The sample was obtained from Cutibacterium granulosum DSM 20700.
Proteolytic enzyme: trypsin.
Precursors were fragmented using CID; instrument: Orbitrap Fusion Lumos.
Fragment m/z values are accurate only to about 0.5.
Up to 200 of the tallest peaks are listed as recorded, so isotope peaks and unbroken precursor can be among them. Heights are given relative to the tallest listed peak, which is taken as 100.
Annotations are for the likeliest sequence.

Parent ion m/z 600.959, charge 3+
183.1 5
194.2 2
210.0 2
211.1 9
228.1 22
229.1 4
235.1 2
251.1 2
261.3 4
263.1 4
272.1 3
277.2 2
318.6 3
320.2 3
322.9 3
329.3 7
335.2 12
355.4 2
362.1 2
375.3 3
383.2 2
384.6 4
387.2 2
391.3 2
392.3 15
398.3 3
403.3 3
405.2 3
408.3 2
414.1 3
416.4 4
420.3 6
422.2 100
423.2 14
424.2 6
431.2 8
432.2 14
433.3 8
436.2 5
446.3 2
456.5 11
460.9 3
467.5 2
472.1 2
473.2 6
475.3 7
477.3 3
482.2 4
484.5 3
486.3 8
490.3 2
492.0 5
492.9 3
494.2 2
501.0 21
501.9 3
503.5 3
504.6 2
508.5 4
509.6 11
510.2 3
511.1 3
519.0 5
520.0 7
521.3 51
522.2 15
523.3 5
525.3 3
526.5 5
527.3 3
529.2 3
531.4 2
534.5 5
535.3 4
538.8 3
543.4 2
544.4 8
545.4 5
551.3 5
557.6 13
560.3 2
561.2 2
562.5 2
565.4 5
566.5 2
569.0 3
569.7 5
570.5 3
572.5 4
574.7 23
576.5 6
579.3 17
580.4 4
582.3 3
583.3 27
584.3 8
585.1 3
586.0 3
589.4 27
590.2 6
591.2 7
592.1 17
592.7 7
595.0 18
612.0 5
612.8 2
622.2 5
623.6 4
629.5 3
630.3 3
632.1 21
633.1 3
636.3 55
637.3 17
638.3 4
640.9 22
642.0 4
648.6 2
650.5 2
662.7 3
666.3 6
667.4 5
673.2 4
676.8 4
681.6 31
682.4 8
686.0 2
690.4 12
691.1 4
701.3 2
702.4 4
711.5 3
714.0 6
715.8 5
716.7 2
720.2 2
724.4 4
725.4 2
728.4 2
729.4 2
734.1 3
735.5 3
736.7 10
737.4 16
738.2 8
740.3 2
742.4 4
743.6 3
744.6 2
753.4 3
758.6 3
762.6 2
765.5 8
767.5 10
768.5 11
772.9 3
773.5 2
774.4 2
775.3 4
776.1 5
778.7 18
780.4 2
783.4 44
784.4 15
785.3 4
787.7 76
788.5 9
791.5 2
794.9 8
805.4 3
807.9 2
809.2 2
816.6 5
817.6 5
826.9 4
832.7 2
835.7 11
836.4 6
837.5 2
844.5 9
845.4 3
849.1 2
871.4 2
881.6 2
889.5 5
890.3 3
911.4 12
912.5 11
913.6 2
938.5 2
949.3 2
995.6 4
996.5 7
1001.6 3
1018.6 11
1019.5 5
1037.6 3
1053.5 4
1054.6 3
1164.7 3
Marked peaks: y3+ (422.2), y13++ (787.7), y5+ (636.3), y4+ (521.3), y6+ (783.4), b12-H2O++ (681.6), b10++ (583.3), b2+ (228.1), b11++ (640.9), b9-H2O++ (501.0), p-H2O+++ (595.0), y5+ M+1 (637.3), y6+ M+1 (784.4), y4+ M+1 (522.2), y6++ (392.3), y3+ M+1 (423.2), b12++ (690.4), y2+ (335.2), b9+ (1018.6), y12++ (736.7), y14++ (844.5), b5+ (544.4), b3+ (329.3), b8+ (889.5), b9+ M+1 (1019.5), b7+ (742.4)
ID: LNTSKPTFEFDVSC[+57.0215]R
P(correct): 0.99
Modified residues: carbamidomethylation on C14; Elemental formula: C78H121N21O26S; Monoisotopic mass: 1799.8512 Da; Matched intensity: 43%; Bond coverage: 11 of 14; Order not shown by the fragments: S4-K5, P6-T7, C14-R15